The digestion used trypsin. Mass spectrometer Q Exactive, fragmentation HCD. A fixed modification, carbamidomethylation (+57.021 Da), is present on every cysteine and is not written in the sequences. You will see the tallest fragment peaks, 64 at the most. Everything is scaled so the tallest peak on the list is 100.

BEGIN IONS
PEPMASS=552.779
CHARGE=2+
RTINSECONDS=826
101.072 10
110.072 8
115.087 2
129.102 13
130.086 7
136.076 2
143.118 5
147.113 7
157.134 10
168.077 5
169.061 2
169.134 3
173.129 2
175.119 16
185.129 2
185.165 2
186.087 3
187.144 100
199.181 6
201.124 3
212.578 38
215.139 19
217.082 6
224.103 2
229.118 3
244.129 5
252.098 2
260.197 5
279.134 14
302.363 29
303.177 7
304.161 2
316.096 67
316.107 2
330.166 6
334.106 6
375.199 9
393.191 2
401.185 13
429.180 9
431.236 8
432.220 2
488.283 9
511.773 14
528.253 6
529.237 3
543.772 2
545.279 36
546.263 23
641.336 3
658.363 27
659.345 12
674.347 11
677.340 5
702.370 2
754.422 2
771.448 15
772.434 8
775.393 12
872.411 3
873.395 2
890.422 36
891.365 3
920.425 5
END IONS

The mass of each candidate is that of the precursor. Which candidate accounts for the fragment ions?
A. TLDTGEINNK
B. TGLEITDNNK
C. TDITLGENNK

A - TLDTGEINNK.

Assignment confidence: 99%
Explained peaks: y(1) (147.113), y(3) (375.199), y(4) (488.283), y(6) (674.347), y(7) (775.393), y(8) (890.422), b(2) (215.139), b(3) (330.166), y(1)-H2O (129.102), y(1)-NH3 (130.086), y(2)-NH3 (244.129), y(8)-H2O (872.411), y(8)-NH3 (873.395), a(2) (187.144), precursor-H2O^2 (543.772)